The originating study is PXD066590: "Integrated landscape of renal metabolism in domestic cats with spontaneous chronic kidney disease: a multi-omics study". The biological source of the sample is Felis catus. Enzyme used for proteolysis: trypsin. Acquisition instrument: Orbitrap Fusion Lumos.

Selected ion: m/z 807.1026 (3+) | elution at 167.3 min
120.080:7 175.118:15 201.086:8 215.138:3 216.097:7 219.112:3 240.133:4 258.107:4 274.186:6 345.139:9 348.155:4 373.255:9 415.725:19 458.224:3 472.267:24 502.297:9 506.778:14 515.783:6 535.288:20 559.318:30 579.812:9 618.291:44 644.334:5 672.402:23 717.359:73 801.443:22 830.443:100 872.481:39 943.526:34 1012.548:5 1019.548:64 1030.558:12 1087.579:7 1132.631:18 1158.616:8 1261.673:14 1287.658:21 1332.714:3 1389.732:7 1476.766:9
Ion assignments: 120.080 is imm F, 175.118 is y1, 201.086 is int AE, 216.097 is int SGA, 219.112 is int FA, 258.107 is int GAE, 274.186 is y2, 345.139 is int SGAE, 348.155 is int FAE, 373.255 is y3, 502.297 is y4, 559.318 is y5, 618.291 is b4, 672.402 is y6, 717.359 is b5, 801.443 is y7, 830.443 is b6, 872.481 is y8, 943.526 is b7, 1012.548 is b8-H2O, 1019.548 is y9, 1030.558 is b8, 1087.579 is b9, 1132.631 is y10, 1158.616 is b10, 1261.673 is y11, 1287.658 is b11, 1332.714 is y12, 1389.732 is y13, 1476.766 is y14
Sequence: (+229.16)-ESGDVLLSGAEIFAELGEVVR
Confidence: very strong, 99%
Could also be: n/a
Precursor error: +0.6 ppm; Share of listed intensity explained: 85%; Cleavages seen: 17 of 20; Protein match: Ketimine reductase mu-crystallin (CRYM, A0ABI7YTM2); Protein positions: 257-277; Taxon: Felis catus